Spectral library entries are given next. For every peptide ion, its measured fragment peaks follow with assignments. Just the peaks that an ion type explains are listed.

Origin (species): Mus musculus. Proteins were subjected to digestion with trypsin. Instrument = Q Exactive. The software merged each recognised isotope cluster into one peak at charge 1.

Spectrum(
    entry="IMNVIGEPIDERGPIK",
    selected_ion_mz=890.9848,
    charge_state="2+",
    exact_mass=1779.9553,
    mass=[127.087, 129.102, 130.086, 147.113, 155.081, 171.112, 183.149, 185.164, 186.124, 211.144, 213.160, 214.119, 217.137, 245.132, 246.091, 327.204, 345.159, 359.175, 414.272, 430.248, 441.217, 458.244, 570.373, 571.326, 611.318, 681.407, 682.394, 699.415, 814.443, 1024.578, 1082.547, 1153.630, 1210.642, 1323.726],
    relInt=[1, 2, 2, 4, 3, 3, 4, 5, 32, 2, 1, 22, 36, 39, 26, 11, 18, 98, 5, 27, 2, 25, 6, 6, 3, 1, 2, 64, 6, 91, 13, 5, 100, 55],
    ann=["int. GP-CO", "y1-H2O", "y1-NH3", "y1", "int. GP", "int. IG", "int. PI-CO", "int. VI-CO", "int. NV-CO", "int. PI", "int. VI", "int. NV", "a2", "b2", "int. MN", "int. NVI", "int. MNV", "b3", "y4", "a4", "b4-NH3", "b4", "y5", "b5", "b6-NH3", "y6-H2O", "y6-NH3", "y6", "y7", "y9", "b10", "y10", "y11", "y12"]
)
Conf.: 99%

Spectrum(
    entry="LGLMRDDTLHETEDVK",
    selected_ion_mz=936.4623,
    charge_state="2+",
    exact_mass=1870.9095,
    mass=[129.102, 130.086, 147.113, 171.113, 213.087, 223.156, 231.098, 239.114, 245.077, 246.181, 249.099, 251.151, 267.109, 284.197, 346.125, 361.208, 475.169, 490.252, 591.300, 682.840, 702.333, 720.341, 801.392, 804.865, 857.406, 902.445, 987.530, 1015.520, 1124.594, 1152.592, 1281.625, 1626.742, 1871.913],
    relInt=[30, 20, 36, 3, 4, 2, 5, 2, 5, 63, 4, 4, 25, 4, 17, 17, 3, 13, 29, 4, 3, 15, 57, 4, 18, 40, 34, 94, 28, 50, 21, 100, 42],
    ann=["y1-H2O", "y1-NH3", "y1", "b2", "int. ET-H2O", "int. LH-CO", "int. ET", "int. HE-CO", "int. ED", "y2", "int. HE-H2O", "int. LH", "int. HE", "b3", "int. TED", "y3", "int. ETED", "y4", "y5", "b12-H2O 2+", "y6-H2O", "y6", "b7", "b14-H2O 2+", "y7", "b8", "a9", "b9", "a10", "b10", "b11", "b14", "p"]
)
Conf.: 99%

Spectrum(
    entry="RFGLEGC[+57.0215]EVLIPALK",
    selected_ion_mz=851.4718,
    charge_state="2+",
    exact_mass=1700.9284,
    mass=[120.081, 129.102, 130.086, 141.102, 147.113, 169.097, 205.097, 242.187, 260.198, 276.186, 282.182, 331.234, 428.287, 603.333, 949.419, 1048.496, 1161.573, 1246.666, 1274.655],
    relInt=[7, 21, 10, 17, 26, 64, 4, 6, 40, 2, 32, 6, 100, 7, 39, 39, 38, 42, 46],
    ann=["imm F", "y1-H2O", "y1-NH3", "int. PA-CO", "y1", "int. PA", "int. FG", "y2-H2O", "y2", "a2", "int. IPA", "y3", "y4", "b5", "b8", "b9", "b10", "a11", "b11"]
)
Conf.: 99%